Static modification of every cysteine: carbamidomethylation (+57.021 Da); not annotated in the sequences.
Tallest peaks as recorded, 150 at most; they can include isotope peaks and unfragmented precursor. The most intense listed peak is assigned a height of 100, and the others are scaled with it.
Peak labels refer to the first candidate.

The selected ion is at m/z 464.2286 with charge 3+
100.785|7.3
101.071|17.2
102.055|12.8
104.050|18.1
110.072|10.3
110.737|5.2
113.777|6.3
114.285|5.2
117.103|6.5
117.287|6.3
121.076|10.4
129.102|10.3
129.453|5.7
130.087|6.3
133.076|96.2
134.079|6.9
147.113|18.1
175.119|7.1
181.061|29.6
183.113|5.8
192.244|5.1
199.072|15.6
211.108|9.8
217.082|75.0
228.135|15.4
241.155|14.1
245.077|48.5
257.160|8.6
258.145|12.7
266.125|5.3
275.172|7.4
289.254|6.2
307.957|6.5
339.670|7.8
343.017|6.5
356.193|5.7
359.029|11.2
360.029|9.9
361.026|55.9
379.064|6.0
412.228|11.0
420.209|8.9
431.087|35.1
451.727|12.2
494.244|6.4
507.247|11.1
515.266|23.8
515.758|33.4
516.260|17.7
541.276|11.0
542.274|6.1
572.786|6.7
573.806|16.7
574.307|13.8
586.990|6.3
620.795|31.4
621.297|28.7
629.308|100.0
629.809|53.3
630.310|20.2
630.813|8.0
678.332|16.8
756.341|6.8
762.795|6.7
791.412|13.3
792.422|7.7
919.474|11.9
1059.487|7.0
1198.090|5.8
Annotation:
- a2, 217.082
- b2, 245.077
- y8-NH3^2+, 515.758
- y8-H2O^2+, 515.266
- y1, 147.113
- y8-NH3^2+ 13C, 516.260
- immonium Q, 101.071
- y5, 678.332
- y9^2+, 573.806
- int(VQ), 228.135
- y9^2+ 13C, 574.307
- y6, 791.412
- immonium E, 102.055
- y2-NH3, 258.145
- y7-NH3^2+, 451.727
- y7, 919.474
- y3, 412.228
- y4, 541.276
- y1-H2O, 129.102
- immonium H, 110.072
- y2-H2O, 257.160
- y5^2+, 339.670
- y6 13C, 792.422
- y2, 275.172
- y1-NH3, 130.087
- int(VQQ), 356.193
- int(HQ), 266.125
Best candidate: DEVQQLHEHQK - 0.99
Modified residues: none
Mass error: +0.2 ppm
Backbone bonds with an ion: 8 of 10
Taxon: Mycobacterium tuberculosis

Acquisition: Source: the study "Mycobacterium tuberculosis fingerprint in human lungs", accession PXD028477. Species in the dataset: Homo sapiens and Mycobacterium tuberculosis H37Rv. Recorded for this sample: material: exhaled breath condensate; extract: total protein, trypsin digest. The enzyme used for digestion was trypsin. For these measurements the instrument was Q Exactive HF-X.